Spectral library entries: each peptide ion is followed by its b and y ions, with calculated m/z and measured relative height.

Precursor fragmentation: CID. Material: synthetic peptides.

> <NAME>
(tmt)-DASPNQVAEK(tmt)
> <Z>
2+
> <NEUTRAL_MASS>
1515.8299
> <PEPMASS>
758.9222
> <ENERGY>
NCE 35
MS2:
	(345.197, 253) b1
	(376.276, 354) y1
	(402.245, 25) y5++
	(416.234, 152) b2
	(459.266, 76) y6++
	(503.266, 228) b3
	(505.318, 152) y2
	(507.793, 38) y7++
	(551.309, 25) y8++
	(576.355, 342) y3
	(586.827, 76) y9++
	(600.319, 76) b4
	(675.424, 101) y4
	(714.362, 1000) b5
	(803.482, 63) y5
	(842.421, 127) b6
	(941.489, 177) b7
	(1012.526, 127) b8
	(1014.578, 316) y7
	(1101.610, 203) y8
	(1141.569, 152) b9
	(1172.647, 228) y9

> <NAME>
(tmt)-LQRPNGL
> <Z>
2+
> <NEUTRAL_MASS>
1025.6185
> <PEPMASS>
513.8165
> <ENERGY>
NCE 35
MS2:
	(189.123, 93) y2
	(278.664, 47) y5++
	(303.166, 23) y3
	(343.254, 558) b1
	(362.737, 70) b4++
	(400.219, 628) y4
	(419.758, 604) b5++
	(448.269, 954) b6++
	(471.313, 1000) b2
	(556.320, 302) y5
	(627.414, 604) b3
	(684.379, 674) y6
	(724.467, 163) b4
	(838.510, 23) b5

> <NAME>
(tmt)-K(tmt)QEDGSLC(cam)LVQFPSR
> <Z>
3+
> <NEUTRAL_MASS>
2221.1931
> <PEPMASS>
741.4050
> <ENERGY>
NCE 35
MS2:
	(294.218, 20) b1++
	(358.247, 60) b2++
	(359.204, 90) y3
	(367.203, 10) y6++
	(422.768, 180) b3++
	(423.745, 10) y7++
	(480.282, 1000) b4++
	(506.272, 120) y4
	(508.792, 40) b5++
	(552.308, 220) b6++
	(560.303, 20) y9++
	(587.428, 40) b1
	(608.851, 220) b7++
	(634.331, 180) y5
	(688.866, 460) b8++
	(689.843, 70) y12++
	(715.487, 20) b2
	(733.399, 120) y6
	(745.408, 190) b9++
	(794.942, 210) b10++
	(844.529, 30) b3
	(846.483, 150) y7
	(858.971, 420) b11++
	(932.506, 120) b12++
	(959.556, 50) b4
	(1006.514, 210) y8
	(1016.578, 20) b5
	(1024.548, 130) b14++
	(1103.610, 30) b6
	(1119.598, 60) y9
	(1206.630, 30) y10
	(1216.694, 30) b7
	(1263.651, 490) y11
	(1378.678, 40) y12
	(1635.780, 20) y14

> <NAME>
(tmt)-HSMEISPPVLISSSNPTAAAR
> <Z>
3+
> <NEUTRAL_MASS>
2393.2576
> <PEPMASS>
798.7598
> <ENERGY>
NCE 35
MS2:
	(245.143, 20) y5++
	(246.156, 20) y2
	(293.669, 50) y6++
	(317.193, 40) y3
	(388.230, 30) y4
	(414.218, 10) b5++
	(437.723, 20) y9++
	(454.261, 30) b2
	(457.734, 60) b6++
	(489.278, 80) y5
	(506.260, 30) b7++
	(537.781, 110) y11++
	(554.787, 30) b8++
	(585.302, 80) b3
	(586.331, 570) y6
	(594.323, 30) y12++
	(604.321, 400) b9++
	(643.857, 40) y13++
	(660.863, 800) b10++
	(692.383, 70) y14++
	(700.374, 290) y7
	(714.344, 100) b4
	(717.405, 1000) b11++
	(740.910, 680) y15++
	(760.921, 920) b12++
	(784.426, 150) y16++
	(787.406, 390) y8
	(827.428, 190) b5
	(847.953, 90) b14++
	(874.438, 580) y9
	(904.974, 650) b15++
	(914.460, 570) b6
	(953.501, 50) b16++
	(961.470, 710) y10
	(971.009, 30) y19++
	(1004.025, 20) b17++
	(1011.513, 130) b7
	(1014.525, 90) y20++
	(1039.543, 140) b18++
	(1074.554, 400) y11
	(1108.566, 20) b8
	(1110.580, 80) b20++
	(1187.638, 90) y12
	(1207.634, 40) b9
	(1286.706, 10) y13
	(1320.718, 40) b10
	(1383.759, 10) y14
	(1433.802, 30) b11
	(1480.812, 10) y15

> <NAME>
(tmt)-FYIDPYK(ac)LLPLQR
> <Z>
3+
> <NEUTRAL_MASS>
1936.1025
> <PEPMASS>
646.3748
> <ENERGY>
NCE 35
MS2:
	(257.161, 10) y4++
	(303.178, 10) y2
	(313.703, 20) y5++
	(370.245, 30) y6++
	(377.239, 30) b1
	(416.262, 10) y3
	(455.298, 90) y7++
	(513.314, 890) y4
	(536.829, 10) y8++
	(540.302, 30) b2
	(585.356, 130) y9++
	(599.821, 1000) b7++
	(626.398, 320) y5
	(653.386, 10) b3
	(656.363, 870) b8++
	(712.905, 600) b9++
	(739.482, 320) y6
	(761.431, 30) b10++
	(768.413, 110) b4
	(780.943, 40) y12++
	(865.466, 50) b5
	(882.003, 10) b12++
	(909.588, 20) y7
	(1028.529, 60) b6
	(1198.635, 30) b7
	(1311.719, 20) b8

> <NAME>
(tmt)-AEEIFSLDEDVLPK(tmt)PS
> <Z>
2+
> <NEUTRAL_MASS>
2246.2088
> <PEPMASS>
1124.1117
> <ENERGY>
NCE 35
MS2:
	(430.250, 40) b2
	(559.292, 140) b3
	(560.361, 40) y3
	(657.413, 580) y4
	(672.377, 140) b4
	(770.497, 150) y5
	(819.445, 140) b5
	(869.566, 140) y6
	(906.477, 100) b6
	(984.593, 50) y7
	(1019.561, 70) b7
	(1023.064, 1000) b14++
	(1071.590, 20) b15++
	(1113.635, 30) y8
	(1134.588, 180) b8
	(1228.662, 90) y9
	(1263.631, 70) b9
	(1341.746, 30) y10
	(1378.658, 300) b10
	(1428.778, 70) y11
	(1477.726, 260) b11
	(1575.847, 70) y12
	(1590.810, 450) b12
	(1687.863, 10) b13
	(1688.931, 30) y13
	(1817.973, 10) y14

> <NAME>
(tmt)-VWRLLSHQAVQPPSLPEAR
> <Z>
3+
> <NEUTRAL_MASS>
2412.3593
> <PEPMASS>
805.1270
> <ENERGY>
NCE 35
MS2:
	(246.156, 50) y2
	(329.239, 20) b1
	(375.199, 10) y3
	(385.214, 20) y7++
	(433.740, 110) y8++
	(472.251, 70) y4
	(492.813, 30) b6++
	(515.318, 20) b2
	(547.304, 40) y10++
	(561.343, 60) b7++
	(585.336, 240) y5
	(625.372, 330) b8++
	(646.852, 50) y12++
	(660.891, 520) b9++
	(671.419, 40) b3
	(672.367, 40) y6
	(710.425, 580) b10++
	(715.381, 40) y13++
	(758.897, 40) y14++
	(769.420, 210) y7
	(774.454, 1000) b11++
	(784.503, 320) b4
	(815.439, 20) y15++
	(822.980, 40) b12++
	(866.473, 760) y8
	(871.981, 40) y16++
	(897.587, 60) b5
	(915.023, 40) b14++
	(950.032, 10) y17++
	(971.565, 100) b15++
	(984.619, 40) b6
	(994.532, 180) y9
	(1020.091, 110) b16++
	(1043.071, 70) y18++
	(1084.613, 310) b17++
	(1093.600, 140) y10
	(1120.131, 70) b18++
	(1121.678, 100) b7
	(1164.637, 90) y11
	(1292.696, 10) y12
	(1320.774, 20) b9
	(1419.842, 30) b10
	(1547.901, 80) b11